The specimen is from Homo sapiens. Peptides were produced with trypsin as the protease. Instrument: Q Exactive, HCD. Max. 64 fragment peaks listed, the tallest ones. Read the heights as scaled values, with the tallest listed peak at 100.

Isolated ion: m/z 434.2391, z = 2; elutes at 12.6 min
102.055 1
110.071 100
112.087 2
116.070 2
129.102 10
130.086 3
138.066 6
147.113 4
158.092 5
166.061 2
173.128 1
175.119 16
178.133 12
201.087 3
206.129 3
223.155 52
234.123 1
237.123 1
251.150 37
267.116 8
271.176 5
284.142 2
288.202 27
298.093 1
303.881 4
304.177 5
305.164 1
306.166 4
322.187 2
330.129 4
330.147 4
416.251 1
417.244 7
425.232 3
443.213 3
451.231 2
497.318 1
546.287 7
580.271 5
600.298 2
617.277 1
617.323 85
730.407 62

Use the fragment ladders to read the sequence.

The uncharged mass of the precursor at m/z 434.2391 (2+) is 866.464 Da.

Starting from water plus a proton (19.018), the y series reads from the C-terminus:
y1 175.119: +156.101 = R
y2 288.202: +113.083 = L/I
y3 417.244: +129.042 = E
y4 546.287: +129.043 = E
y5 617.323: +71.036 = A
y6 730.407: +113.084 = L/I
Step from the final y ion to the whole peptide (MH+): 137.06 = H

Series: b; read from: N-terminus; start: a proton (1.007):
b2 251.150: +250.143 = perhaps H + L/I (order unknown)
b3 322.187: +71.037 = A
b4 451.231: +129.044 = E
b5 580.271: +129.040 = E
How far from the last b ion to MH+ minus water? 269.19 = perhaps L/I + R (order unknown)

The matching sequence is HLAEELR, which has a calculated mass of 866.461 Da. Caveat: nothing in these steps tells L from I.

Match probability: 99%
Interpreted peaks:
m/z 102.055: immonium E
m/z 110.071: immonium H
m/z 112.087: immonium R-NH3
m/z 158.092: y1-NH3
m/z 175.119: y1
m/z 201.087: internal AE
m/z 223.155: a2
m/z 251.150: b2
m/z 271.176: y2-NH3
m/z 288.202: y2
m/z 304.177: b3-H2O
m/z 322.187: b3
m/z 330.129: internal AEE
m/z 417.244: y3
m/z 425.232: p-H2O++
m/z 443.213: internal LAEE
m/z 451.231: b4
m/z 546.287: y4
m/z 580.271: b5
m/z 600.298: y5-NH3
m/z 617.323: y5
m/z 730.407: y6